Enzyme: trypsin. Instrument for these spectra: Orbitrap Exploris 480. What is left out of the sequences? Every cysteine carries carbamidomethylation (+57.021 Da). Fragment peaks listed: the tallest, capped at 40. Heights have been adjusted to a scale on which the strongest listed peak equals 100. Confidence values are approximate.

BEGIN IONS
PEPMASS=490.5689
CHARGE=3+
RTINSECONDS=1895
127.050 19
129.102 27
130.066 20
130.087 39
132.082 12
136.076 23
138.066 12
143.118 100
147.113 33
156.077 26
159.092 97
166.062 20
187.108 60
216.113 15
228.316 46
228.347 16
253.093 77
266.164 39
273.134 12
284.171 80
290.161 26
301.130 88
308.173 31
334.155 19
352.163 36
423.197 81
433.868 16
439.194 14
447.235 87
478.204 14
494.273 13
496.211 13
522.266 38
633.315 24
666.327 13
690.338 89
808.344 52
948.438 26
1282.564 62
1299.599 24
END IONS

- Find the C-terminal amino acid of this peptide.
  K, lysine.

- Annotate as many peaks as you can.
  a2 (143.118) | imm W (159.092) | y5 (690.338) | int YH (301.130) | y3 (447.235) | b4 (423.197) | y2 (284.171) | int HD (253.093) | y11-NH3 (1282.564) | int VS (187.108) | y2-H2O (266.164) | y1-NH3 (130.087) | b5 (522.266) | int VHD (352.163) | y1 (147.113) | b3 (308.173) | y1-H2O (129.102) | b3-H2O (290.161) | y8 (948.438) | y4 (633.315) | y11 (1299.599) | imm Y (136.076) | y11^3 (433.868) | int HDVS (439.194) | a5 (494.273) | b7 (666.327) | int YH-CO (273.134)

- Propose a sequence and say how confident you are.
  AVHDVSGNGWYHK - 99%